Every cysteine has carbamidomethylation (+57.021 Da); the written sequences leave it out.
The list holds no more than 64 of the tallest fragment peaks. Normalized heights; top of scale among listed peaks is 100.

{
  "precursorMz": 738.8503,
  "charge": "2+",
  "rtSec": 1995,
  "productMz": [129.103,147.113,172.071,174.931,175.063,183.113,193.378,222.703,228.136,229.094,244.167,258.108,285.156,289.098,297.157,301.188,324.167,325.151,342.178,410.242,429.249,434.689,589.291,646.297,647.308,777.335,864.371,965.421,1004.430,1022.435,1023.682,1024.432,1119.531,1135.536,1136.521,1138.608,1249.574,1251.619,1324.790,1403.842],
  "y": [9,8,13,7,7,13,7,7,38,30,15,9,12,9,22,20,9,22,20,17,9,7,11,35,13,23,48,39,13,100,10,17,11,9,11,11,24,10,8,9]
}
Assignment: LNGGLGTSMGCQGPK
Assignment confidence: 99%
Calculated mass: 1475.6861 Da; Precursor error: -0.0 ppm; Explained intensity: 71%
Identified fragments: 147.11 (y1); 244.17 (y2); 301.19 (y3); 429.25 (y4); 646.30 (y6); 777.34 (y7); 864.37 (y8); 965.42 (y9); 1022.44 (y10); 1135.54 (y11); 1249.57 (y13); 228.14 (b2); 285.16 (b3); 342.18 (b4); 129.10 (y1-H2O); 1004.43 (y10-H2O); 324.17 (b4-H2O); 325.15 (b4-NH3); 172.07 (internal-NG); 229.09 (internal-NGG); 289.10 (internal-CQ)

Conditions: Protein cleavage by trypsin. Instrument used: Q Exactive HF.